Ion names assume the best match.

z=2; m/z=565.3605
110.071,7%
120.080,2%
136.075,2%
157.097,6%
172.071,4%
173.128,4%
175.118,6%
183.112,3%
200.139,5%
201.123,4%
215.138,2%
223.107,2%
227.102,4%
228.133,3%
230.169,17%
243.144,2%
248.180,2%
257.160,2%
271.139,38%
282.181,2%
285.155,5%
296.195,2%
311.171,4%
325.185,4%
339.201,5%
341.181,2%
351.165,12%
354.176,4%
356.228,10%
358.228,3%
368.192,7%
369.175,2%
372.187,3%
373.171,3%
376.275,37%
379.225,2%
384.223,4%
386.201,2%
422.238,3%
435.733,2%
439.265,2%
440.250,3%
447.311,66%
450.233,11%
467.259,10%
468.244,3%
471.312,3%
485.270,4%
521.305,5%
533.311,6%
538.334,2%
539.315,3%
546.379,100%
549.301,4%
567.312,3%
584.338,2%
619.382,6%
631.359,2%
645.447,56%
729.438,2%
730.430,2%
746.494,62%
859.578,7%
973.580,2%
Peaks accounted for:
* 157.097 = b2
* 172.071 = GN internal
* 173.128 = TV-28 internal
* 183.112 = TV-18 internal
* 200.139 = NL-28 internal
* 201.123 = TV internal
* 215.138 = LT internal
* 228.133 = NL internal
* 230.169 = cleaved tag
* 243.144 = a3
* 271.139 = b3
* 285.155 = GNL internal
* 356.228 = a4
* 376.275 = y1
* 384.223 = b4
* 386.201 = GNLT internal
* 447.311 = y2
* 467.259 = b5-18
* 468.244 = b5-17
* 485.270 = b5
* 546.379 = y3
* 567.312 = b6-17
* 584.338 = b6
* 645.447 = y4
* 746.494 = y5
* 859.578 = y6
Likeliest peptide: VGNLTVVAK[+229.1629] [0.99]
Mods: a TMT 6/10/11-plex tag on K9; Monoisotopic mass: 1128.7069 Da; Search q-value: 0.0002; Protein match: Aspartate aminotransferase (GOT1, A0ABI7YEG4); Position in protein: 268-276; Species: Felis catus; Measured neutral mass: 1128.706 Da

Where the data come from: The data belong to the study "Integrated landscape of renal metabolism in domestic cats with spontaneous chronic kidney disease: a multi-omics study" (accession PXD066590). The sample is from Felis catus. Conditions of this sample: material: kidney cortex. The digest was prepared with trypsin. Instrument | Orbitrap Fusion Lumos.